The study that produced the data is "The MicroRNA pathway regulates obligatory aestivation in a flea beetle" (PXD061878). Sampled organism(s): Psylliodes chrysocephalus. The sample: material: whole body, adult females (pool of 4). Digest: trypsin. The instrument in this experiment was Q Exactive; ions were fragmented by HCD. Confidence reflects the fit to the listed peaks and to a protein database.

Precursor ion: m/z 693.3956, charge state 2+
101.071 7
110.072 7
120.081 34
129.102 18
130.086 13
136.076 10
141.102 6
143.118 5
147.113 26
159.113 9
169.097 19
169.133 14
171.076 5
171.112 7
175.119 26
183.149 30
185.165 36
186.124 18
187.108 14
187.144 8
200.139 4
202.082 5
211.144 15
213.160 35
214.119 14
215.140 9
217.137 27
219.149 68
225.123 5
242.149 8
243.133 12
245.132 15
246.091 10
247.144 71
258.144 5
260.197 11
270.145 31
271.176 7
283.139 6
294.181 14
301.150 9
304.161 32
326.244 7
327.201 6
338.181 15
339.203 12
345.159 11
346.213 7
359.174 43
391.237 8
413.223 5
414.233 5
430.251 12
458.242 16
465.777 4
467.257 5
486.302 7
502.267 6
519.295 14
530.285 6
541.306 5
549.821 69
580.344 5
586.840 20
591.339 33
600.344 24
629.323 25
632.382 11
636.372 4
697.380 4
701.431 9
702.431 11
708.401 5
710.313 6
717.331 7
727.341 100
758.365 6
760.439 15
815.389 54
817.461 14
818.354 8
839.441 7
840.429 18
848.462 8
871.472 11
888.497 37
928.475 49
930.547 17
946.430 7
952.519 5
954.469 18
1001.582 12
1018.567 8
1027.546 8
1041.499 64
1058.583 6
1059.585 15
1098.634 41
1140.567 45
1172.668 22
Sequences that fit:
1. VSTPIQQIQMIK (confident)
Precursor mass error: +1.3 ppm | Backbone bonds with an ion: 10 of 11 | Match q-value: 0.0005 | Species: Psylliodes chrysocephalus | Neutral mass: 1384.777 Da | Residues whose order the peaks leave open: V1-S2
Annotated peaks: Q immonium (101.071), y1-H2O (129.102), y1-NH3 (130.086), y1 (147.113), a2 (159.113), b2-H2O (169.097), b2 (187.108), y2 (260.197), b3-H2O (270.145), internal PIQ (339.203), y3 (391.237), y4-NH3 (502.267), y4 (519.295), y9-NH3²⁺ (541.306), y9²⁺ (549.821), internal PIQQI (580.344), y10-H2O²⁺ (591.339), y10²⁺ (600.344), y5 (632.382), internal PIQQIQ (708.401), y6 (760.439), y7-NH3 (871.472), y7 (888.497), y8 (1001.582), y9 (1098.634)
Looks chimeric with: VFVSNIPYEYR [z=2] - y1 (175.119), b2 (247.144), y2 (338.181), b3 (346.213), y5 (727.341), y6 (840.429), y7 (954.469), y8 (1041.499), y9 (1140.567)